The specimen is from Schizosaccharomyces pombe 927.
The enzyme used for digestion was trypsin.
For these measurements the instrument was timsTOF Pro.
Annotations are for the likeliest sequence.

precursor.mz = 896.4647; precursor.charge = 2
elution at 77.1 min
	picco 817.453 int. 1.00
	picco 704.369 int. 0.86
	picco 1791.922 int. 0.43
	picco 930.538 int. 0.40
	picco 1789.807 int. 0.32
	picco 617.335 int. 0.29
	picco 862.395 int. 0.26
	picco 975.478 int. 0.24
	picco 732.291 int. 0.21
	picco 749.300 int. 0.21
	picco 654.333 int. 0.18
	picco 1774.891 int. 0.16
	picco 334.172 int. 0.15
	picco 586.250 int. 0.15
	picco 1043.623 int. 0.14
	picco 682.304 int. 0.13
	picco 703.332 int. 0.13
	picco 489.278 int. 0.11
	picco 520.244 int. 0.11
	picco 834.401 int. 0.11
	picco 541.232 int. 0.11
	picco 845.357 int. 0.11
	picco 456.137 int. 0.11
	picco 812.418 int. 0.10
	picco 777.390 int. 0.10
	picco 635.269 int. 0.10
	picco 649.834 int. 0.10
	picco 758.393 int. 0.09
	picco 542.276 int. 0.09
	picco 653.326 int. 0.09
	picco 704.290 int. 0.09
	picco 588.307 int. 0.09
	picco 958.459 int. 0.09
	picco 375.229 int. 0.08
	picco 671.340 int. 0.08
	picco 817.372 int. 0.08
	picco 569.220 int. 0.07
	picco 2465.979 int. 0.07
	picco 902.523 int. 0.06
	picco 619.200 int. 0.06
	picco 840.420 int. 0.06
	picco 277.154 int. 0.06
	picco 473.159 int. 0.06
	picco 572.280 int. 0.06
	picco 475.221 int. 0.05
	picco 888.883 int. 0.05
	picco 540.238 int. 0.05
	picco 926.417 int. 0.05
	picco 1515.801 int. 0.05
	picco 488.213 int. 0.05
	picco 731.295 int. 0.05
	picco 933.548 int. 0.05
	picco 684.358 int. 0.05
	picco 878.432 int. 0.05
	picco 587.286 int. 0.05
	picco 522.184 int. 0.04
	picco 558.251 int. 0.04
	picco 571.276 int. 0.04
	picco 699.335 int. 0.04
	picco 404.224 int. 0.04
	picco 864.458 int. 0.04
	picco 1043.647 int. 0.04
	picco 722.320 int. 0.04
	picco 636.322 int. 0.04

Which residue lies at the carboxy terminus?
R, that is, arginine.

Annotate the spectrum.
375.229: y(3) +LSR | 489.278: y(4) +N | 617.335: y(6) +GA | 704.369: y(7) +S | 817.453: y(8) +I | 930.538: y(9) +I | 1043.623: y(10) +L | 758.393: y(15)++ | 277.154: b(2) +IY | 334.172: b(3) +G | 520.244: b(5) +AD | 635.269: b(6) +D | 749.300: b(7) +N | 862.395: b(8) +L | 975.478: b(9) +I | 731.295: b(7)-H2O | 732.291: b(7)-NH3 | 845.357: b(8)-NH3 | 958.459: b(9)-NH3 | 834.401: a(8) | 1791.922: precursor

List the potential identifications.
IYGADDNLIISGANLSR
Match probability: 0.99
Competing matches: none

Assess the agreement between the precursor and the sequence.
The m/z calculates to 896.4654, so the error is -0.8 ppm.

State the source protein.
CDP-diacylglycerol--glycerol-3-phosphate 3-phosphatidyltransferase (pgs1, Q9HDW1), residues 151 to 167.